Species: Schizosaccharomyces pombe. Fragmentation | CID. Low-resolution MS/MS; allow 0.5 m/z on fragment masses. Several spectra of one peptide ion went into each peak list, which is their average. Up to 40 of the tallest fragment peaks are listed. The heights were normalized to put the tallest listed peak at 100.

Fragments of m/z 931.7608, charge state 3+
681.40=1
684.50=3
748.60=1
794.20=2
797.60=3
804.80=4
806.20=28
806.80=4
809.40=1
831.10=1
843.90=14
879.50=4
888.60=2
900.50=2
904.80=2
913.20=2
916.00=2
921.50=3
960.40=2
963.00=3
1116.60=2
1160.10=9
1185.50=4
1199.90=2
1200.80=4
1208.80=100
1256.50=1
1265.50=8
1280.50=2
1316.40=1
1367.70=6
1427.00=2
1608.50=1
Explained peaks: {"797.60": "y7+", "960.40": "y8+", "1367.70": "y11+", "684.50": "y11++", "804.80": "y13++", "963.00": "y16++", "1160.10": "y20++", "1208.80": "y21++", "806.20": "y21+++", "1265.50": "y22++", "1185.50": "b11+", "843.90": "b15++ or y22+++"}
Best candidate: YTIPSGSYSNDIKPYFYSFDESGR (very likely)
Mods: none | Elemental formula: C128H177N29O42 | Monoisotopic mass: 2792.2606 Da | Share of listed intensity explained: 81% | Bond coverage: 8 of 23 | Taxon: Schizosaccharomyces pombe